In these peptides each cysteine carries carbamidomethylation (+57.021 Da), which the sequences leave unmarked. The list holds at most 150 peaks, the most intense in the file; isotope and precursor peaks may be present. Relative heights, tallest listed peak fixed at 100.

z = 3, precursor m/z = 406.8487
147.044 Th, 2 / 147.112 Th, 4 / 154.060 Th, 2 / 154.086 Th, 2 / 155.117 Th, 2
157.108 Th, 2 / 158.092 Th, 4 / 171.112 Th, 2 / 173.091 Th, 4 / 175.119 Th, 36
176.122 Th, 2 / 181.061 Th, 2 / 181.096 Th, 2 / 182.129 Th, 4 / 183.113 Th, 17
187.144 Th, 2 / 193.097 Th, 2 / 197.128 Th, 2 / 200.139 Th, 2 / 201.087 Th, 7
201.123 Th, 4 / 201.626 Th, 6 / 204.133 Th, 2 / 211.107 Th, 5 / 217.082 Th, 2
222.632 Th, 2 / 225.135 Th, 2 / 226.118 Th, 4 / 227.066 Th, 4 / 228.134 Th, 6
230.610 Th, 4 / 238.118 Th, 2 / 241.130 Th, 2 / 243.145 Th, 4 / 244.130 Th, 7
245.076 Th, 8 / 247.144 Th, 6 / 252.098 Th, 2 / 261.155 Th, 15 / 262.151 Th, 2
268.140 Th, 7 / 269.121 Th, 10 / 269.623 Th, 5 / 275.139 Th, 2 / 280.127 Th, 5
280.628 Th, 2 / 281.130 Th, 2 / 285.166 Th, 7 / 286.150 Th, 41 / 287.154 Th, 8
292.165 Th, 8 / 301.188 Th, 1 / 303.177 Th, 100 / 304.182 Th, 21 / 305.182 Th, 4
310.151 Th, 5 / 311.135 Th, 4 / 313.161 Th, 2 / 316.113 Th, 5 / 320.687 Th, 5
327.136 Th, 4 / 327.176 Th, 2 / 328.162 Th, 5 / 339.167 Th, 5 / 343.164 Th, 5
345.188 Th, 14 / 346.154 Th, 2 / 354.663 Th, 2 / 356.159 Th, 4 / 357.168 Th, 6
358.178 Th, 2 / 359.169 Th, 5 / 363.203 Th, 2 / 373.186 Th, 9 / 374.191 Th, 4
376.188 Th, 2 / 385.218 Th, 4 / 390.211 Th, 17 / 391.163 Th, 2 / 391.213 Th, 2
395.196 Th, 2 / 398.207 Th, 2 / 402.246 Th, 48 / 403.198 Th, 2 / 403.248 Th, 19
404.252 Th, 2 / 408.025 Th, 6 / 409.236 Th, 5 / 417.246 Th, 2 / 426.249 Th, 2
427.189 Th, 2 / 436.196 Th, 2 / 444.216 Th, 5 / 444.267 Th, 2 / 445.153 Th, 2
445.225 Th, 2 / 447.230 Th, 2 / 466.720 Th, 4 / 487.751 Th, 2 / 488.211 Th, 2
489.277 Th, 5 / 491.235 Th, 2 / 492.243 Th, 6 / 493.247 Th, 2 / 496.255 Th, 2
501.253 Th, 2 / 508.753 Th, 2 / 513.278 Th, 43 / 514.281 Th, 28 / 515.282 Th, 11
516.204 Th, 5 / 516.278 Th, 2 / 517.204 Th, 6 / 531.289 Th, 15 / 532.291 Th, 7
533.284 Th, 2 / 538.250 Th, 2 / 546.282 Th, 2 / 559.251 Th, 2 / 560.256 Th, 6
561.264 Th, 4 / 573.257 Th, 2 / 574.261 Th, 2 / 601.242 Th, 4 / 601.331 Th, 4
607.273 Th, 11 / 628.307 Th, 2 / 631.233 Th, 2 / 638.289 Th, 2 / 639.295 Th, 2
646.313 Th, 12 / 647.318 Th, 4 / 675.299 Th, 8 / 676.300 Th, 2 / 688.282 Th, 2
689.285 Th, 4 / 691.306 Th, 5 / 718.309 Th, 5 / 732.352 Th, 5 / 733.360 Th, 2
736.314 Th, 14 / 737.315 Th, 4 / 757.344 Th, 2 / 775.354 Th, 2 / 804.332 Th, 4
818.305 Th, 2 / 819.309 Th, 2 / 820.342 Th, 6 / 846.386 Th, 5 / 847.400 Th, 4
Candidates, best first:
1. Y(+79.97)KAEDEVQR isolated at M+1: very strong, 99%
Modifications: phosphorylation on Y1
Measured neutral mass: 1217.524 Da (M+1 peak)
Matched peaks: 157.108: y1-H2O | 158.092: y1-NH3 | 173.091: internal-AE-CO | 175.119: y1 | 176.122: y1 isotope | 200.139: internal-KA | 201.087: internal-AE | 201.626: y3++ | 217.082: internal-ED-CO | 227.066: internal-ED-H2O | 228.134: internal-VQ | 245.076: internal-ED | 285.166: y2-H2O | 286.150: y2-NH3 | 287.154: y2-NH3 isotope | 303.177: y2 | 304.182: y2 isotope | 305.182: y2 2nd isotope | 316.113: internal-AED | 385.218: y3-NH3 | 402.246: y3 | 403.248: y3 isotope | 404.252: y3 2nd isotope | 444.216: internal-KAED | 445.153: internal-AEDE | 445.225: internal-KAED isotope | 487.751: y8++ | 513.278: y4-H2O | 514.281: y4-H2O isotope | 515.282: y4-H2O 2nd isotope | 516.278: y4-H2O 3rd isotope | 531.289: y4 | 532.291: y4 isotope | 628.307: y5-H2O | 646.313: y5 | 647.318: y5 isotope | 757.344: y6-H2O | 775.354: y6

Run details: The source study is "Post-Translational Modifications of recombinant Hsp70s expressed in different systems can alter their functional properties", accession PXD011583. Sample details: extract: in-gel trypsin digest. MS used: Q Exactive.